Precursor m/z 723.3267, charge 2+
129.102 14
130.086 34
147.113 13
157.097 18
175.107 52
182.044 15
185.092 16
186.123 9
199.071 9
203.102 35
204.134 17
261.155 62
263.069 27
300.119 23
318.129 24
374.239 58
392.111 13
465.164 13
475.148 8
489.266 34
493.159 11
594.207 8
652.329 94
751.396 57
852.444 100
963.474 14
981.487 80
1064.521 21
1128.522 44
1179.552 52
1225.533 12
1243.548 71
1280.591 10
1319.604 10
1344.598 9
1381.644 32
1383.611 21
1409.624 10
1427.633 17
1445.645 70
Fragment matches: 147.113 [y1+]; 204.134 [y2+]; 261.155 [y3+]; 374.239 [y4+]; 489.266 [y5+]; 652.329 [y6+]; 751.396 [y7+]; 852.444 [y8+]; 981.487 [y9+]; 1128.522 [y10+]; 1243.548 [y11+]; 1344.598 [y12+]; 203.102 [b2+]; 318.129 [b3+]; 465.164 [b4+]; 594.207 [b5+]; 129.102 [y1-H2O+]; 130.086 [y1-NH3+]; 186.123 [y2-H2O+]; 963.474 [y9-H2O+]; 1064.521 [y10-CH4SO+]; 1179.552 [y11-CH4SO+]; 1225.533 [y11-H2O+]; 1280.591 [y12-CH4SO+]; 185.092 [b2-H2O+]; 300.119 [b3-H2O+]; 175.107 [a2+]; 1445.645 [parent+]; 263.069 [int DM(ox)]; 392.111 [int DM(ox)E]; 493.159 [int TDM(ox)E]
Top candidate: TTDM(ox)ETVYDLGGK, firm, 99%
Modified residues: oxidation on M4
Chemical formula: C60H96N14O25S
Precursor error: -0.2 ppm
Bond coverage: 12 of 12
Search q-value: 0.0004
Measured neutral mass: 1444.639 Da
Residues the ladder does not order: none

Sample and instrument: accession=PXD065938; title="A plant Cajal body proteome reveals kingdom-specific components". The sample derives from Nicotiana benthamiana. Sample conditions: material: leaf nuclear fractions and isolated Cajal bodies; extract: fluorescence-activated sorted nuclei and particles, crosslink reversed; method: label-free, Orbitrap Exploris 480, top20 HCD; pooled peak list. The protease used was trypsin. Fragments with a clear isotope pattern were recalculated as singly charged ions.